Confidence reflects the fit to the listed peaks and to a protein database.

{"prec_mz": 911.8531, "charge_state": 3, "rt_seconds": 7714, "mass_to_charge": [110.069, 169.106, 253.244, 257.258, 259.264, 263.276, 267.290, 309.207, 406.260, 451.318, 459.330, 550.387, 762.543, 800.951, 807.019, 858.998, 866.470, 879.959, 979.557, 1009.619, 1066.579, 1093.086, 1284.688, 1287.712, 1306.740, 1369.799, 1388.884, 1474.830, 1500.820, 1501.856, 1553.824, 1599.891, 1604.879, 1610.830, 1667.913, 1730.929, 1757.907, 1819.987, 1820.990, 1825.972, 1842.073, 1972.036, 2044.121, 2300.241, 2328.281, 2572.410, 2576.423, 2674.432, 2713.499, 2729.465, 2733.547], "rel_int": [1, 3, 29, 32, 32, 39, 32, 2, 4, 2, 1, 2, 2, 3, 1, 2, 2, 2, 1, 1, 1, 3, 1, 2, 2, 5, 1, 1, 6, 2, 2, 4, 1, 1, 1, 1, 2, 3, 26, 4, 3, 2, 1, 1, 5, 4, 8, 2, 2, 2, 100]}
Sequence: [TMTpro]-TPVSSDDDK[TMTpro]GFVDLVVK[TMTpro]
Match confidence: probable, 90%
Mods: a TMTpro tag on the N-terminus, a TMTpro tag on K9 and a TMTpro tag on K17
Chemical formula: C104[13C]21H204N22[15N]6O38
Theoretical neutral mass: 2732.5418 Da
Error: -1.6 ppm
Neutral mass: 2732.537 Da
Order not shown by the fragments: P2-V3, V12-D13, L14-V15
Fragment matches:
  406.260 b1+
  451.318 y1+
  550.387 y2+
  762.543 y4+
  807.019 y9++
  979.557 y12++
  1066.579 y14++
  1553.824 b9+
  1610.830 b10+
  1757.907 b11+
  1972.036 b13+
  2328.281 y16+
  2733.547 p+

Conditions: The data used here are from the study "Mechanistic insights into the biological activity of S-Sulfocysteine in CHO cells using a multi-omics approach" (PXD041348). Sample from Cricetulus griseus. The sample: run type: fraction series; strain: CHO-K1 GS; material: cells; extract: tryptic peptides, high pH reversed-phase fraction; fraction: fraction 3. Digested with trypsin. The measurements were made on timsTOF Pro.